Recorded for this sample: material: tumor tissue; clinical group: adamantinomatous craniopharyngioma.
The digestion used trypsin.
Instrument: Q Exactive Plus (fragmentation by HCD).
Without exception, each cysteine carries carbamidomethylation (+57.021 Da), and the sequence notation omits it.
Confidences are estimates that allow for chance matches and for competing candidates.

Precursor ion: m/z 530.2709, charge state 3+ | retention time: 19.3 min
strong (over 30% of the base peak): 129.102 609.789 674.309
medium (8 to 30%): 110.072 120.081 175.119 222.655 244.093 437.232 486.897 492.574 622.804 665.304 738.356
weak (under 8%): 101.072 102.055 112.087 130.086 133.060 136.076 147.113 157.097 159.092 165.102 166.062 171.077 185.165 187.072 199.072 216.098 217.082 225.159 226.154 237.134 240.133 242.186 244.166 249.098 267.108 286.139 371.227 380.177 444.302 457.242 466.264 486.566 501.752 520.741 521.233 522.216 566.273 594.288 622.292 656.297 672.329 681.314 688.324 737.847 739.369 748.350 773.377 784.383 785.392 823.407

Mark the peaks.
102.055 -> E immonium, 112.087 -> R-NH3 immonium, 175.119 -> y(1), 199.072 -> internal-ES-H2O, 216.098 -> internal-NE-CO, 217.082 -> internal-ES, 222.655 -> y(3)++, 225.159 -> b(2)-NH3, 242.186 -> b(2), 244.093 -> internal-NE, 371.227 -> b(3), 437.232 -> y(7)++, 444.302 -> y(3), 492.574 -> y(12)+++, 501.752 -> y(8)++, 566.273 -> y(9)++, 609.789 -> y(10)++, 665.304 -> y(11)-H2O++, 674.309 -> y(11)++, 738.356 -> y(12)++, 785.392 -> y(6)-NH3

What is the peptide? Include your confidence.
LKESEEANEDLRR
Reliability: 0.99